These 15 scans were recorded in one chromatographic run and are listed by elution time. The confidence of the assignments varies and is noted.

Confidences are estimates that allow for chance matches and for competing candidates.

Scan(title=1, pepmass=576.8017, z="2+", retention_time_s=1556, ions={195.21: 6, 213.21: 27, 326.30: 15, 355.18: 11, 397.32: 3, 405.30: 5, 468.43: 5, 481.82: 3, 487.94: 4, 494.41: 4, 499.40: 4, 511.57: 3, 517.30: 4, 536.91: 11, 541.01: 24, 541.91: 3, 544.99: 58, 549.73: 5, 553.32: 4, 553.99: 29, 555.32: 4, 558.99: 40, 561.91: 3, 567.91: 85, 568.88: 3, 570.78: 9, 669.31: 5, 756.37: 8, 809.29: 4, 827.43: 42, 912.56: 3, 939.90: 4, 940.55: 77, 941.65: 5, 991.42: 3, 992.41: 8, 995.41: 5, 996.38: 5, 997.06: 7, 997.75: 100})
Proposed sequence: (tmtpro)-YSNSALGH
Certainty: 0.99
Modified residues: a TMTpro tag on the N-terminus
Monoisotopic mass: 1151.5896 Da
Precursor error: -0.6 ppm
Bond coverage: 7 of 7
Organism: Homo sapiens
Ions assigned:
195.21: y2-18
213.21: y2
326.30: y3
397.32: y4
468.43: b1
555.32: b2
567.91: prec-18^2+
669.31: b3
756.37: b4
809.29: b5-18
827.43: b5
912.56: a6
940.55: b6
941.65: b6 isotope
997.75: b7

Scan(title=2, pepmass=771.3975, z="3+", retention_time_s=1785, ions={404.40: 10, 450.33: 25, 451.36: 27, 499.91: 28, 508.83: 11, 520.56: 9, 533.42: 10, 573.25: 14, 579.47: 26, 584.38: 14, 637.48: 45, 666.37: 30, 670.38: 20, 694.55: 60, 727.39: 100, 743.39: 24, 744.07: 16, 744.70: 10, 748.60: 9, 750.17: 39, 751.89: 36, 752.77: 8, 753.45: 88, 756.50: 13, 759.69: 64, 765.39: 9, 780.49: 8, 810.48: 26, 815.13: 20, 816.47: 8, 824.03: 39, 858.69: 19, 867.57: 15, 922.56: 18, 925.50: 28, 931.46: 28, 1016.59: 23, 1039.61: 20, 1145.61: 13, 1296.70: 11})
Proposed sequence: (tmtpro)-HNLM(ox)TVEQNN(deam)GSSQK(tmtpro)
Certainty: 0.98
Modified residues: a TMTpro tag on the N-terminus, oxidation on M4, deamidation on N10 and a TMTpro tag on K15
Monoisotopic mass: 2311.1724 Da
Precursor error: -0.7 ppm
Bond coverage: 10 of 14
Organism: Homo sapiens
Ions assigned:
451.36: y1
508.83: b6^2+
520.56: y7^2+
573.25: b7^2+
579.47: y2
584.38: y8^2+
637.48: b8^2+
666.37: y3
694.55: b9^2+
751.89: b10^2+
753.45: y4
765.39: prec-18^3+
780.49: b11^2+
810.48: y5
815.13: b12-18^2+
816.47: b4
824.03: b12^2+
867.57: b13^2+
922.56: b14-18^2+
925.50: y6
931.46: b14^2+
1016.59: b6
1039.61: y7
1145.61: b7
1296.70: y9

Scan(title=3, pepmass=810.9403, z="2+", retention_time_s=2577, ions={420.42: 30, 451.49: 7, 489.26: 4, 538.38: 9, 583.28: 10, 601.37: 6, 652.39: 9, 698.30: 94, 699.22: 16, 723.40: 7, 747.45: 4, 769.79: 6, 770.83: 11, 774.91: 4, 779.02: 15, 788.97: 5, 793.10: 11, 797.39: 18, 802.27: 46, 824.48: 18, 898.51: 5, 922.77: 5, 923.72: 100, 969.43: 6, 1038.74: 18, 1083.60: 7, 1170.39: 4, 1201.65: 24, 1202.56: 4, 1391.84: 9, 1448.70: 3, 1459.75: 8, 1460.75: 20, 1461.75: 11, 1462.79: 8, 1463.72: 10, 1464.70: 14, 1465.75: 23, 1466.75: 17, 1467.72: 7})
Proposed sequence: (tmtpro)-DYN(deam)VTANSK(tmtpro)
Certainty: 0.99
Modified residues: a TMTpro tag on the N-terminus, deamidation on N3 and a TMTpro tag on K9
Monoisotopic mass: 1619.8652 Da
Precursor error: +0.5 ppm
Bond coverage: 8 of 8
Organism: Homo sapiens
Ions assigned:
420.42: b1
451.49: y1
538.38: y2
583.28: b2
601.37: y8^2+
652.39: y3
698.30: b3
699.22: b3 isotope
723.40: y4
797.39: b4
802.27: prec-18^2+
824.48: y5
898.51: b5
923.72: y6
969.43: b6
1038.74: y7
1083.60: b7
1201.65: y8
1202.56: y8 isotope

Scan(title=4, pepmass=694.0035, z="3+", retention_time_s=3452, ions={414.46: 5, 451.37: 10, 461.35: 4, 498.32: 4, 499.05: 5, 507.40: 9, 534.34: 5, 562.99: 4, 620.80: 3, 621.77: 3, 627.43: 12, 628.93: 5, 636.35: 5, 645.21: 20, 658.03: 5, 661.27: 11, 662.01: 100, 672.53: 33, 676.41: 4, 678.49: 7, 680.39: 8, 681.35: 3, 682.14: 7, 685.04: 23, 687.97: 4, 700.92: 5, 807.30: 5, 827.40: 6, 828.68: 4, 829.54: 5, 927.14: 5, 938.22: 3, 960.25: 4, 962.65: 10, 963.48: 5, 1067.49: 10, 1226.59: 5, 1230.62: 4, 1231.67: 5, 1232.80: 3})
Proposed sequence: (tmtpro)-STNEAMEWM(ox)NN(deam)K(tmtpro)
Certainty: 0.55
Not ruled out: (tmtpro)-STNEAMEWM(ox)N(deam)NK(tmtpro) (prob. 0.45)
Localization is not certain.
Organism: Homo sapiens
Ions assigned for the first candidate:
451.37: y1
507.40: y5^2+
534.34: b7^2+
627.43: b8^2+
672.53: y8^2+
680.39: y3
681.35: y3 isotope
700.92: b9^2+
827.40: y4
1067.49: b7

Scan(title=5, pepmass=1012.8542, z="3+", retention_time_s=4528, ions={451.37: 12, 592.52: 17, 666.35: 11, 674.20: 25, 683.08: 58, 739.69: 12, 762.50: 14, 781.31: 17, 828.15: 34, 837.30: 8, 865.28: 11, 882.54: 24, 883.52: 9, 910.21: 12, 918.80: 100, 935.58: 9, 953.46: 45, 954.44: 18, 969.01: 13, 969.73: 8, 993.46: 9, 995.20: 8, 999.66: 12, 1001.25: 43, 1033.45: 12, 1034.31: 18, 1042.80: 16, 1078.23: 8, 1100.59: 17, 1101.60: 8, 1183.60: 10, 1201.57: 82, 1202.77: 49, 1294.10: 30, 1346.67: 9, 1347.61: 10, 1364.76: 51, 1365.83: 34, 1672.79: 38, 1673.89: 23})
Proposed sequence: (tmtpro)-ESVTDYTTPSSSLPNTVATN(deam)NTK(tmtpro)
Certainty: 0.70
Not ruled out: (tmtpro)-ESVTDYTTPSSSLPNTVATNN(deam)TK(tmtpro) (prob. 0.20)
Localization is not certain.
Organism: Homo sapiens
Ions assigned for the first candidate:
451.37: y1
666.35: y3
683.08: y10^2+
739.69: y11^2+
781.31: y4
828.15: b13-18^2+
837.30: b13^2+
882.54: y5
883.52: y5 isotope
918.80: y15^2+
935.58: y6-18
953.46: y6
954.44: y6 isotope
969.01: y16^2+
993.46: b16^2+
999.66: b6
1033.45: b17-18^2+
1042.80: b17^2+
1078.23: b18^2+
1100.59: b7
1101.60: b7 isotope
1183.60: b8-18
1201.57: b8
1294.10: b22^2+
1346.67: y10-18
1364.76: y10
1365.83: y10 isotope
1672.79: b13
1673.89: b13 isotope

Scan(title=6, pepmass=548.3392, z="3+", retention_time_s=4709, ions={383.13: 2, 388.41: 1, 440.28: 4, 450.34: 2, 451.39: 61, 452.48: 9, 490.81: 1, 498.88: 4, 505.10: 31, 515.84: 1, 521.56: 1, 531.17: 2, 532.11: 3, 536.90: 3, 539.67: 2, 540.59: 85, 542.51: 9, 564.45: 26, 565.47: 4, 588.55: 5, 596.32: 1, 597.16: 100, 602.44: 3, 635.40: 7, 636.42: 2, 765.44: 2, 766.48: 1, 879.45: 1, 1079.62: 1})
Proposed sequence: (tmtpro)-MQSLLISNK(tmtpro) isolated at M+1
Certainty: 0.65
Not ruled out: (tmtpro)-FNEVVSVLK(tmtpro) (prob. 0.15); (tmtpro)-MQSLLISN(deam)K(tmtpro) (prob. 0.05)
Ions assigned for the first candidate:
440.28: y5^2+
451.39: y1
452.48: y1 isotope
564.45: b2
635.40: y3-17
636.42: y3-17 isotope
765.44: y4
766.48: y4 isotope

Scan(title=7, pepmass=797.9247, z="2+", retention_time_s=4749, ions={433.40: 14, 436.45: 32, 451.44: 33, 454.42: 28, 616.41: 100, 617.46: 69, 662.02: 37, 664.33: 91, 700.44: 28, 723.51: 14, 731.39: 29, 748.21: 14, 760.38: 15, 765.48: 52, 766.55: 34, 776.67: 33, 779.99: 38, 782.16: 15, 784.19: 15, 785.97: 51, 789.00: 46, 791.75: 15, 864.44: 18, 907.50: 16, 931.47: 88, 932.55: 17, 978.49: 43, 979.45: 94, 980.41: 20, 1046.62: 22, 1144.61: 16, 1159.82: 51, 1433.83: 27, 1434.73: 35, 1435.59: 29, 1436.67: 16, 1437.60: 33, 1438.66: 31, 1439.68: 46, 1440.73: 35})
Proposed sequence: (tmtpro)-MLDAEDIVGTAR
Certainty: 0.80
Ions assigned:
616.41: y6
664.33: b3
731.39: y7
789.00: prec-18^2+
864.44: b5
931.47: y9
932.55: y9 isotope
979.45: b6
980.41: b6 isotope
1046.62: y10

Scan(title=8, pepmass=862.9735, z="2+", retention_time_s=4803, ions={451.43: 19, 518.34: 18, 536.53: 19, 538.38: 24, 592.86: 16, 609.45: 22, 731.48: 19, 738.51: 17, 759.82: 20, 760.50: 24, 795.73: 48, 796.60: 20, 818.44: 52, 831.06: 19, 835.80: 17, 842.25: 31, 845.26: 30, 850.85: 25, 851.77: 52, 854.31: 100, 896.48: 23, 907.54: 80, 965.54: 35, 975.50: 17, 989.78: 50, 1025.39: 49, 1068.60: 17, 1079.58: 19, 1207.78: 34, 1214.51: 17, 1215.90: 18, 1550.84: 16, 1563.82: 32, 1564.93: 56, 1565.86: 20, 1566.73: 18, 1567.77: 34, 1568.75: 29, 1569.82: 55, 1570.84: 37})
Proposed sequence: (tmtpro)-GGVQNFPQFSALR
Certainty: 0.99
Modified residues: a TMTpro tag on the N-terminus
Monoisotopic mass: 1723.9330 Da
Precursor error: -0.3 ppm
Bond coverage: 5 of 12
Organism: Homo sapiens
Ions assigned:
518.34: b3
760.50: b5
818.44: y7
854.31: prec-18^2+
907.54: b6
965.54: y8
1079.58: y9
1207.78: y10
1550.84: b12

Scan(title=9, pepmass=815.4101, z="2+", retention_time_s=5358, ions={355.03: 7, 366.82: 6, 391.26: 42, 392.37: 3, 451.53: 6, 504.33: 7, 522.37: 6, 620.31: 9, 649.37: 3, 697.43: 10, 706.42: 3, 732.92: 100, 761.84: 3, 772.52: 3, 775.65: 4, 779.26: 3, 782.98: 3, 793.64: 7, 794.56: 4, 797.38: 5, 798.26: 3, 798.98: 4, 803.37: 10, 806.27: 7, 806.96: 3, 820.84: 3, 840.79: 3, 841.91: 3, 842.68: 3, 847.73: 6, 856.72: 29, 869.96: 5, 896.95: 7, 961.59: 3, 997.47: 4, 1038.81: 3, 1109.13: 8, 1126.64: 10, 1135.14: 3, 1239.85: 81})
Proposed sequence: (tmtpro)-SGTIC(cam)SSELPGAF
Certainty: 0.85
Modified residues: a TMTpro tag on the N-terminus and carbamidomethylation on C5
Monoisotopic mass: 1628.8041 Da
Precursor error: +1.0 ppm
Bond coverage: 3 of 12
Organism: Homo sapiens
Ions assigned:
391.26: y4
504.33: y5
522.37: a3
997.47: b7
1126.64: b8
1239.85: b9

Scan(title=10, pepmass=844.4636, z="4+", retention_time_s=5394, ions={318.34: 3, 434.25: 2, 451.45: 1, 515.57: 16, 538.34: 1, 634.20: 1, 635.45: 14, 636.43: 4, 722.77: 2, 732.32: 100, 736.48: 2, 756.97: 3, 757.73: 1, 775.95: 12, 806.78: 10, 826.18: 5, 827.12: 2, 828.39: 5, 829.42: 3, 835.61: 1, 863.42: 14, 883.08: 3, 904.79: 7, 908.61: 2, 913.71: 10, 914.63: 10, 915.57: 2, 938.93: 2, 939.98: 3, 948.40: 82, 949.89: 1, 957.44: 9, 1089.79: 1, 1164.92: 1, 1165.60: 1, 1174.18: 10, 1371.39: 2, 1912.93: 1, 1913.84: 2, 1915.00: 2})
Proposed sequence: (tmtpro)-EQPPAETPTDAAVLTSPPAPAPPVTPSK(tmtpro)
Certainty: 0.90
Modified residues: a TMTpro tag on the N-terminus and a TMTpro tag on K28
Monoisotopic mass: 3373.8266 Da
Precursor error: -0.4 ppm
Bond coverage: 11 of 27
Organism: Homo sapiens
Ions assigned:
318.34: y3^2+
434.25: b1
515.57: y7^2+
538.34: y2
635.45: y3
636.43: y3 isotope
732.32: y12^2+
736.48: y4
756.97: b12^2+
806.78: b13^2+
826.18: y14^2+
835.61: y5
863.42: b14^2+
913.71: b15^2+
948.40: b16-18^2+
957.44: b16^2+
1912.93: b16
1913.84: b16 isotope

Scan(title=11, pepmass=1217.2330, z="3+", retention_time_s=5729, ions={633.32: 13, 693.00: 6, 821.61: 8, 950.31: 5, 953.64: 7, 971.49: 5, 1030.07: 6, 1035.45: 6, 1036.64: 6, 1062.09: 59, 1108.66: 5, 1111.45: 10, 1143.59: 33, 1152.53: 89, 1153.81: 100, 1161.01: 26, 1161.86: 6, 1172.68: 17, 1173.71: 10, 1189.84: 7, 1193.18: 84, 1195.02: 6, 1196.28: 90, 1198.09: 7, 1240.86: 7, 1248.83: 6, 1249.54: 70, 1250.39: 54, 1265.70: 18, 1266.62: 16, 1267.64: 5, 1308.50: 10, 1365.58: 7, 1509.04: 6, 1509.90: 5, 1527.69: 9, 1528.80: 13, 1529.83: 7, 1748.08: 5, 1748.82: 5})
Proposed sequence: (tmtpro)-GM(ox)QELGVHPDQ(deam)ETYTDYVIPC(cam)FDSVNSAR
Certainty: 0.70
Not ruled out: (tmtpro)-GM(ox)Q(deam)ELGVHPDQETYTDYVIPC(cam)FDSVNSAR (prob. 0.05)
Localization is not certain.
Ions assigned for the first candidate:
633.32: y6
693.00: b10^2+
821.61: y14^2+ or b12^2+
1035.45: b7
1062.09: b16^2+
1143.59: b17^2+
1152.53: y10
1172.68: b8
1173.71: b8 isotope
1193.18: b18^2+
1249.54: b19^2+
1265.70: y11
1266.62: y11 isotope
1308.50: y22^2+
1527.69: y13

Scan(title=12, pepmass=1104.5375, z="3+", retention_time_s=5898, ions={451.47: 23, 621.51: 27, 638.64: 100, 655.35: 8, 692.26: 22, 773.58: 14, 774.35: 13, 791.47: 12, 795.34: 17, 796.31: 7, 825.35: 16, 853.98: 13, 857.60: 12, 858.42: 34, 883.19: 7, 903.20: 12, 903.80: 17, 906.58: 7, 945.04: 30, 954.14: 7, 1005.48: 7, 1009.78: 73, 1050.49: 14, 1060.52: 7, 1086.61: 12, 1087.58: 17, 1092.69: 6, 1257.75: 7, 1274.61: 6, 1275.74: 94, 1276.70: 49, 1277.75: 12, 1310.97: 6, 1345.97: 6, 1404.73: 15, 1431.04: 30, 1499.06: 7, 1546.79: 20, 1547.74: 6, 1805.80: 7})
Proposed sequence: (tmtpro)-MTEEPLM(ox)C(cam)AYC(cam)VTEPGAGSDVAGIK(tmtpro) isolated at M+1
Certainty: 0.98
Modified residues: a TMTpro tag on the N-terminus, oxidation on M7, carbamidomethylation on C8, carbamidomethylation on C11 and a TMTpro tag on K25
Monoisotopic mass: 3309.5887 Da
Bond coverage: 12 of 24
Organism: Homo sapiens
Ions assigned:
451.47: y1
621.51: y3
638.64: y11^2+
692.26: y4 or b9^2+
773.58: y5-18
791.47: y5
795.34: b4
796.31: b4 isotope
853.98: b11^2+
883.19: y15^2+
903.80: b12^2+
906.58: y6
945.04: b13-18^2+
954.14: b13^2+
1005.48: b6
1009.78: b14-18^2+
1050.49: y8
1086.61: b16-18^2+
1257.75: y11-18
1275.74: y11
1276.70: y11 isotope
1345.97: b22^2+
1404.73: y12
1431.04: b24^2+
1546.79: b10
1547.74: b10 isotope
1805.80: b12

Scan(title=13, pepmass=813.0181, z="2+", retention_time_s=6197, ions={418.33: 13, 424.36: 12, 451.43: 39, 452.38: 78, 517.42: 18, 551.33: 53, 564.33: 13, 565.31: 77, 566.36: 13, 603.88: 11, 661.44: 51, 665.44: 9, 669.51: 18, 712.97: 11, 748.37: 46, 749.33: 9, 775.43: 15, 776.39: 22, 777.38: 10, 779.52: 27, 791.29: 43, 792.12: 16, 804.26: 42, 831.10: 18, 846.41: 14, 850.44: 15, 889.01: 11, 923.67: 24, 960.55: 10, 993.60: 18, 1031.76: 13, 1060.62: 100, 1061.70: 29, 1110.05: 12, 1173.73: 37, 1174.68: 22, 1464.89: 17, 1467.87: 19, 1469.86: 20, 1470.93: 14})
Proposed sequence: (tmtpro)-FLPLANTLK(tmtpro)
Certainty: 0.99
Modified residues: a TMTpro tag on the N-terminus and a TMTpro tag on K9
Monoisotopic mass: 1624.0209 Da
Precursor error: +0.5 ppm
Bond coverage: 7 of 8
Organism: Homo sapiens
Ions assigned:
424.36: a1
451.43: y1
452.38: b1
564.33: y2
565.31: b2
566.36: b2 isotope
665.44: y3
775.43: b4
779.52: y4
804.26: prec-18^2+
846.41: b5
850.44: y5
960.55: b6
1060.62: y7
1173.73: y8

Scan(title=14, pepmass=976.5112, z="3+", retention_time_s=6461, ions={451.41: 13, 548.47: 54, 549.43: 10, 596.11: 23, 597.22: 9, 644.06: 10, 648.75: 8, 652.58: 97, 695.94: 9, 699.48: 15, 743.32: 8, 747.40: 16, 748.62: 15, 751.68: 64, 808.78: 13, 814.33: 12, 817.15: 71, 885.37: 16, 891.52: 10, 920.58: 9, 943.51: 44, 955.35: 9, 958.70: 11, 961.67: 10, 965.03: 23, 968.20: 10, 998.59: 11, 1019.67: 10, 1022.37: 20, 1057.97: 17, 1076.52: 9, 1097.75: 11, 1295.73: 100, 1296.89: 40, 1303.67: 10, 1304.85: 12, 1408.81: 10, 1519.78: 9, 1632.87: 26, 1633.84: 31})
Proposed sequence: (tmtpro)-TLDLSNNQLSEIPAELADC(triox)PK(tmtpro)
Certainty: 0.90
Modified residues: a TMTpro tag on the N-terminus, trioxidation on C19 and a TMTpro tag on K21
Monoisotopic mass: 2926.5091 Da
Precursor error: +0.9 ppm
Bond coverage: 11 of 20
Organism: Homo sapiens
Ions assigned:
451.41: y1
548.47: y2
549.43: y2 isotope
596.11: b8^2+
652.58: b9^2+
695.94: b10^2+ or y10-18^2+
699.48: y3
747.40: b4
751.68: b11-18^2+
814.33: y4
817.15: b12^2+
885.37: y5
920.58: a6
998.59: y6
1022.37: b16^2+
1057.97: b17^2+
1295.73: y9
1296.89: y9 isotope
1303.67: b9
1408.81: y10
1519.78: b11
1632.87: b12
1633.84: b12 isotope

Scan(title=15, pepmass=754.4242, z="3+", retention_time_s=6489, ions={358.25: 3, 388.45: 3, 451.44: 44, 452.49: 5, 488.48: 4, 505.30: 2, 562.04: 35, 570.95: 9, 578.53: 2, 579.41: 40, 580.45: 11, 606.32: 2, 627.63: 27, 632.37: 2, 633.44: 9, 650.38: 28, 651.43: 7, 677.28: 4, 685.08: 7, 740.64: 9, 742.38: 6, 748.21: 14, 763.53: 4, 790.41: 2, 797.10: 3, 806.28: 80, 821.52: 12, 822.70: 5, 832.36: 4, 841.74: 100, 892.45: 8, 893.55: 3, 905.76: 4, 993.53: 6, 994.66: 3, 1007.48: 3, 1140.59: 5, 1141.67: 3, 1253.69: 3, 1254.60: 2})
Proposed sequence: (tmtpro)-TSQTVATFLDELAQK(tmtpro) isolated at M+1
Certainty: 0.40
Not ruled out: (tmtpro)-TSQ(deam)TVATFLDELAQK(tmtpro) (prob. 0.35)
A deamidated peptide is hard to tell from a heavier isotope of the unmodified one.
Ions assigned for the first candidate:
451.44: y1
452.49: y1 isotope
488.48: b7-18^2+
562.04: b8-18^2+
570.95: b8^2+
579.41: y2
580.45: y2 isotope
627.63: b9^2+
632.37: y3-18
633.44: y3-17
650.38: y3
651.43: y3 isotope
740.64: b11-18^2+
748.21: prec-18^3+
763.53: y4
797.10: b12-18^2+
806.28: b12^2+
821.52: b5
822.70: b5 isotope
841.74: b13^2+
892.45: y5 or b6
905.76: b14^2+
993.53: b7
994.66: b7 isotope
1007.48: y6
1140.59: b8
1141.67: b8 isotope
1253.69: b9
1254.60: b9 isotope

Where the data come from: Organism: Homo sapiens. The study maps ERK-dependent protein and phosphosite changes in KRAS mutant pancreatic cancer cell lines treated with the selective ERK1/2 inhibitor SCH772984 or DMSO for 1 and 24 h. Each cell line forms one TMTpro 16-plex set (quadruplicates per condition and time), fractionated by high-pH reversed phase and analysed for global proteome and Fe-NTA/TiO2-enriched phosphoproteome. Urea lysis, reduction/alkylation, LysC/trypsin digestion, TMTpro 16-plex labelling, high-pH RP fractionation (24 proteome fractions; Fe-NTA then TiO2 phosphoenrichment), nanoLC C18 120 min on Orbitrap Fusion Lumos, SPS-MS3 for proteome, HCD MS2 for phosphoproteome. Recorded for this sample: material: cultured cells; health: pancreatic ductal adenocarcinoma (KRAS mutant); extract: total peptides (global proteome); multiplexed conditions: SCH772984 1 uM vs vehicle (DMSO), 1 h and 24 h; fraction: 15. The peptides come from proteins digested with trypsin. MS/MS on Orbitrap Fusion Lumos, fragmentation by CID. MS2 resolution: low (0.5 m/z tolerance).